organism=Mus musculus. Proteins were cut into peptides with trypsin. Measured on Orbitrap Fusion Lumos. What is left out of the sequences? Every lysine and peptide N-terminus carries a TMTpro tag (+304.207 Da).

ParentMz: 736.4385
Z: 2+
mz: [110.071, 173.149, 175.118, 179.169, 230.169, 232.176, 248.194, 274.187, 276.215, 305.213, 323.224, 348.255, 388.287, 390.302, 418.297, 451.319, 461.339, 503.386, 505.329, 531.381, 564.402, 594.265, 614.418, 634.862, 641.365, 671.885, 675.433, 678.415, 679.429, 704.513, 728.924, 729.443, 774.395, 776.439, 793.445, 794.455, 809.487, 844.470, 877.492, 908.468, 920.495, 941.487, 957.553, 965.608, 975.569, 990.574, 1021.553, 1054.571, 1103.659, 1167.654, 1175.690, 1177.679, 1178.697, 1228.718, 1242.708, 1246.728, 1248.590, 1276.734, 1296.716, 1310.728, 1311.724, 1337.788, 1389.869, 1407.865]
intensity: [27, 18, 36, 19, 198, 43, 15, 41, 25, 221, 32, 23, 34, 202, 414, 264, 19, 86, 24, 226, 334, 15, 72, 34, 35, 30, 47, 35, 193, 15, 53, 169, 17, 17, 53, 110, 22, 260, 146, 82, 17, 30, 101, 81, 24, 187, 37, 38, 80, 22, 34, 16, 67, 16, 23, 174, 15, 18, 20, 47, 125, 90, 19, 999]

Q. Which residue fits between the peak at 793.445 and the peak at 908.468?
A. With a residue mass of 115.027, aspartate (D) matches the gap of 115.023.

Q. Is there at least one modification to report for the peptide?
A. Yes, it has oxidation on M3.

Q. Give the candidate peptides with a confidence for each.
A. LLM(+15.99)DDLK, 0.99

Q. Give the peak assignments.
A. 451.319 is y1 +K | 564.402 is y2 +L | 679.429 is y3 +D | 794.455 is y4 +D | 941.487 is y5 +M(+15.99) | 1054.571 is y6 +L | 418.297 is b1 +L | 531.381 is b2 +L | 678.415 is b3 +M(+15.99) | 793.445 is b4 +D | 908.468 is b5 +D | 1021.553 is b6 +L | 776.439 is y4-H2O | 877.492 is y5-CH4SO | 990.574 is y6-CH4SO | 614.418 is b3-CH4SO | 729.443 is b4-CH4SO | 844.470 is b5-CH4SO | 957.553 is b6-CH4SO | 390.302 is a1 | 503.386 is a2 | 305.213 is intact tag

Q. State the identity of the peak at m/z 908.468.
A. That peak, m/z 908.468, is b5: the first 5 residues (LLMDD), charge 1+.

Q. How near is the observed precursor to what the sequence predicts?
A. m/z (calc) = 736.4379; error = +0.8 ppm.

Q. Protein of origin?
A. Long-chain-fatty-acid--CoA ligase 1 (Acsl1, P41216), residues 351 to 357.